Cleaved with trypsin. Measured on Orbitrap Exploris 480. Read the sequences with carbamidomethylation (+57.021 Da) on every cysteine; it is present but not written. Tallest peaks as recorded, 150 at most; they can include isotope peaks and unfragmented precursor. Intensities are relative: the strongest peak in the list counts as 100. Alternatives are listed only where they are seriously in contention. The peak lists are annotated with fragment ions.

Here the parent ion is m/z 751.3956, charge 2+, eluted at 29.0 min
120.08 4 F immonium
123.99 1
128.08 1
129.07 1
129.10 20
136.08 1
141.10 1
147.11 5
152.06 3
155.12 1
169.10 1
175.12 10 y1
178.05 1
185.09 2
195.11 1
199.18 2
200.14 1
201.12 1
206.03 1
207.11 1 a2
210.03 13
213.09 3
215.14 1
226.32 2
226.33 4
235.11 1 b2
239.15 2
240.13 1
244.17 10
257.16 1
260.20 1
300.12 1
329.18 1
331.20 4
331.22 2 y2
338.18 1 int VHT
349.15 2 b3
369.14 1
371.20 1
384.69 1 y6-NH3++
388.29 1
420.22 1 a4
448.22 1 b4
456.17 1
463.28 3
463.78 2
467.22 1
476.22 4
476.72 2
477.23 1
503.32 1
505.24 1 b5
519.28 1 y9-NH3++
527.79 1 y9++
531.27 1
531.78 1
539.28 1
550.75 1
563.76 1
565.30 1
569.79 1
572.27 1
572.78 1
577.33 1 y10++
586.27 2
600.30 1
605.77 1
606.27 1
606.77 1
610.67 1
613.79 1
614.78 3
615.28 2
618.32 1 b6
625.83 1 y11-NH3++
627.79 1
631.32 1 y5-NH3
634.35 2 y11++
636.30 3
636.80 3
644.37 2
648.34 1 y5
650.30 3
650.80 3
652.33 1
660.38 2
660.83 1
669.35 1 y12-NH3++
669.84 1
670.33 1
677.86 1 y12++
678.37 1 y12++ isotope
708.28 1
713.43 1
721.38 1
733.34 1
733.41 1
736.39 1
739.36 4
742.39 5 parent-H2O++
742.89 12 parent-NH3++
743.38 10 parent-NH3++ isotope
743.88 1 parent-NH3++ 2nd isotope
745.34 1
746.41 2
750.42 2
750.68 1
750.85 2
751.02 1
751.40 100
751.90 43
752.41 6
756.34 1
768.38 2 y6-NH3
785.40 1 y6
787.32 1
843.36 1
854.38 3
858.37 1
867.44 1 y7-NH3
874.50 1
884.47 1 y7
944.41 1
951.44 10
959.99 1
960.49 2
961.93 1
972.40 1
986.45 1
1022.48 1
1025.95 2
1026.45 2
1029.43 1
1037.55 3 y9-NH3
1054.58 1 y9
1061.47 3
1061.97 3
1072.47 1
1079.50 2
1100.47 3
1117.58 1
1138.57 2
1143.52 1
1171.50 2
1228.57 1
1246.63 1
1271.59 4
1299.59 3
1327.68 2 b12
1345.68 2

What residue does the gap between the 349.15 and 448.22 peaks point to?
Observed difference: 99.07. Matching residue: valine (V). Residue mass: 99.07.

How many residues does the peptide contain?
13 amino acid residues.

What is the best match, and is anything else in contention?
FSNVGLVHTSERR 99%
Likely also present: KAEGEREGEGGAGAPDSSSFSPK, charge 3, m/z 750.68; its peaks: 147.11 [y1], 200.14 [b2], 244.17 [y2], 329.18 [b3], 331.20 [y3], 565.30 [y5], 739.36 [y7], 951.44 [y9], 986.45 [b9], 1022.48 [y10], 1079.50 [y11], 1299.59 [b14]